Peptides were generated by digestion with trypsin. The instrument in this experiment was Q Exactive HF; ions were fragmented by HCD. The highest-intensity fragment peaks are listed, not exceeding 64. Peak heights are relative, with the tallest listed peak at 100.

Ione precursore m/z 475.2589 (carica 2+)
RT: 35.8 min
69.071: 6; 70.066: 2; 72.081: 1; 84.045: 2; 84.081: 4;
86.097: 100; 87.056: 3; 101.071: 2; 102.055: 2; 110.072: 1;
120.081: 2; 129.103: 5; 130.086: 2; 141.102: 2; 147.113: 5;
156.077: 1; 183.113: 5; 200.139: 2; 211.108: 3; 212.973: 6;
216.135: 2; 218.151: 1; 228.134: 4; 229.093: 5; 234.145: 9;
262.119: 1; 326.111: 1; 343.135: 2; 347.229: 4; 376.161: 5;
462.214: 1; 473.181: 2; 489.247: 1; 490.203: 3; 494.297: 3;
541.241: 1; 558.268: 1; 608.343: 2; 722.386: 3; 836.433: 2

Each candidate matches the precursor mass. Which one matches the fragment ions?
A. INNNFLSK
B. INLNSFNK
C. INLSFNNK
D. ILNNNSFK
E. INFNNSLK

A: INNNFLSK.

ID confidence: secure, 99%
Peak annotations: Imm-K-NH3 = 84.08; Imm-L/I = 86.10; Imm-N = 87.06; Imm-F = 120.08; y1-H2O = 129.10; y1-NH3 = 130.09; y1 = 147.11; a2 = 200.14; b2-NH3 = 211.11; y2-H2O = 216.14; b2 = 228.13; NN internal = 229.09; y2 = 234.15; NF internal = 262.12; NNN internal = 343.14; y3 = 347.23; NNF internal = 376.16; NNFL internal = 489.25; NNNF internal = 490.20; y4 = 494.30; y5 = 608.34; y6 = 722.39; y7 = 836.43